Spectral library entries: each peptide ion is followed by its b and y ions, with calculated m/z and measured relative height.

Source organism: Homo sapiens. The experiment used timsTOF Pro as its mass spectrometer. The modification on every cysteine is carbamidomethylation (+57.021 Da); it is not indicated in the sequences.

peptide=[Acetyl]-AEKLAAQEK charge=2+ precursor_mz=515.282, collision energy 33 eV
#1 371.1925:56.59 "b3"
#2 475.2511:78.96 "y4"
#3 546.2882:100.00 "y5"
#4 659.3723:64.45 "y6"
#5 787.4672:69.73 "y7"
#6 916.5098:63.13 "y8"

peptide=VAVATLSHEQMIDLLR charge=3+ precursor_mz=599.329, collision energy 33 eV
#1 442.2660:40.58 "b5"
#2 516.3140:100.00 "y4"
#3 577.8030:50.88 "y9^2"
#4 621.3190:54.83 "y10^2"
#5 629.3981:44.58 "y5"
#6 677.8610:73.14 "y11^2"
#7 698.3505:24.57 "b13^2"
#8 728.3848:45.14 "y12^2"
#9 760.4386:38.87 "y6"
#10 763.9034:36.57 "y13^2"
#11 813.4376:61.72 "y14^2"
#12 848.9562:88.57 "y15^2"
#13 888.4971:30.30 "y7"
#14 1017.5397:48.56 "y8"
#15 1241.6307:14.28 "y10"

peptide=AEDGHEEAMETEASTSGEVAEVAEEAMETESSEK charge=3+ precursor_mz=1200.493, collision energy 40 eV
#1 450.2195:92.24 "y4"
#2 579.2620:58.89 "y5"
#3 665.2486:93.31 "b12^2"
#4 680.3098:71.09 "y6"
#5 809.3523:79.98 "y7"
#6 820.3538:75.54 "y15^2"
#7 940.3928:62.21 "y8"
#8 1011.4299:31.10 "y9"
#9 1099.3997:93.31 "b10"
#10 1130.4634:85.55 "b22^2"
#11 1140.4725:48.88 "y10"
#12 1165.9819:96.68 "b23^2"
#13 1200.4474:52.25 "b11"
#14 1200.5157:89.99 "y23^2"
#15 1330.5431:10.00 "b26^2"
#16 1340.5522:100.00 "y12"
#17 1460.5846:42.21 "b28^2"

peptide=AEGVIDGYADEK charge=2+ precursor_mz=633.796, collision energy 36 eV
#1 258.1085:72.17 "b3"
#2 462.2195:37.74 "y4"
#3 470.2609:40.41 "b5"
#4 625.2828:6.62 "y5"
#5 682.3043:60.94 "y6"
#6 797.3312:73.49 "y7"
#7 910.4153:100.00 "y8"
#8 1066.5051:37.08 "y10"
#9 1195.5477:33.11 "y11"

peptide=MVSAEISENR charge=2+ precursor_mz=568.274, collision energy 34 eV
#1 418.2045:61.77 "y3"
#2 505.2365:48.41 "y4"
#3 618.3206:25.49 "y5"
#4 747.3632:28.66 "y6"
#5 818.4003:100.00 "y7"
#6 905.4323:35.67 "y8"
#7 1004.5007:21.02 "y9"

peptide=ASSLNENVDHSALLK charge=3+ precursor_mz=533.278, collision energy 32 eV
#1 260.1969:71.92 "y2"
#2 373.2809:83.15 "y3"
#3 531.3501:40.45 "y5"
#4 563.2986:100.00 "y10^2"
#5 620.3200:80.91 "y11^2"
#6 668.4090:77.54 "y6"
#7 783.4359:59.57 "y7"
#8 882.5043:57.32 "y8"
#9 996.5472:50.59 "y9"
#10 1067.4752:48.32 "b10"

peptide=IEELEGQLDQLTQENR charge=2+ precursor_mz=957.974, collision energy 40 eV
#1 647.3107:100.00 "y5"
#2 760.3948:50.54 "y6"
#3 888.4534:24.17 "y7"
#4 1155.5529:62.65 "b10"
#5 1430.6870:63.72 "y12"

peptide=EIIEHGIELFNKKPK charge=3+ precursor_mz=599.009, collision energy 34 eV
#1 500.3555:62.21 "y4"
#2 614.3984:84.86 "y5"
#3 655.8826:100.00 "y11^2"
#4 679.3409:92.43 "b6"
#5 720.4039:89.06 "y12^2"
#6 776.4301:71.44 "b13^2"
#7 1034.5516:89.06 "b9"

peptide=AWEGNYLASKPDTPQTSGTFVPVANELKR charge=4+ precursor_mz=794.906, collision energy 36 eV
#1 258.1237:93.70 "b2"
#2 463.7745:39.65 "y8^2"
#3 558.2307:63.96 "b5"
#4 586.8430:59.47 "y10^2"
#5 717.3384:100.00 "b13^2"
#6 730.4206:53.17 "y6"
#7 829.4890:65.77 "y7"
#8 834.3781:22.52 "b7"
#9 872.4730:57.67 "y16^2"
#10 905.4152:40.55 "b8"
#11 926.5418:54.93 "y8"
#12 1172.6786:8.11 "y10"
#13 1273.7263:51.37 "y11"